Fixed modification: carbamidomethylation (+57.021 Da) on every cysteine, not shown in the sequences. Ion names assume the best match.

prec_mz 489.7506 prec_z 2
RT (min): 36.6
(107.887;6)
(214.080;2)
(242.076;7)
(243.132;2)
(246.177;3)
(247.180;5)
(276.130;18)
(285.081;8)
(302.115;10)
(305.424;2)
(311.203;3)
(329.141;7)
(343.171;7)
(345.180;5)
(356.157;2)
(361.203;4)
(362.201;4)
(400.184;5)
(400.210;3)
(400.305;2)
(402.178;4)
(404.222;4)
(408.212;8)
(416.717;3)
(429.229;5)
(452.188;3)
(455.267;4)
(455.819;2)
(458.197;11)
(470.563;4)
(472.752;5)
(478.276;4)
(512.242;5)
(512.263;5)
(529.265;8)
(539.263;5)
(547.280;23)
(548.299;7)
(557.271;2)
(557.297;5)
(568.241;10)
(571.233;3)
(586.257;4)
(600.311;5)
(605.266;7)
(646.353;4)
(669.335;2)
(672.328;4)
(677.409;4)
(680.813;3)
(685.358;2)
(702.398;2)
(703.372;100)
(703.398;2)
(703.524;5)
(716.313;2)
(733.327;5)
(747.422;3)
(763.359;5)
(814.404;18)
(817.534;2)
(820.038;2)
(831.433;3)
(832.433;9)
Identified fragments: y6 = 703.372; y4 = 547.280; b2 = 276.130; b7-H2O = 814.404; GVWD internal = 458.197; y4-H2O = 529.265; GVW internal = 343.171; b6 = 733.327; y3 = 361.203; y5 = 646.353; y7 = 831.433; y2 = 246.177; y6-H2O = 685.358; b6-NH3 = 716.313
Best candidate: FQGVWDVK
Confidence: secure
Not ruled out: -
Calculated mass: 977.4971 Da | Share of listed intensity explained: 49% | Bond coverage: 6 of 7 | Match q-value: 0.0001 | Observed mass: 977.487 Da | Order not fixed by the main ion series: V7-K8

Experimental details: Digestion enzyme: trypsin.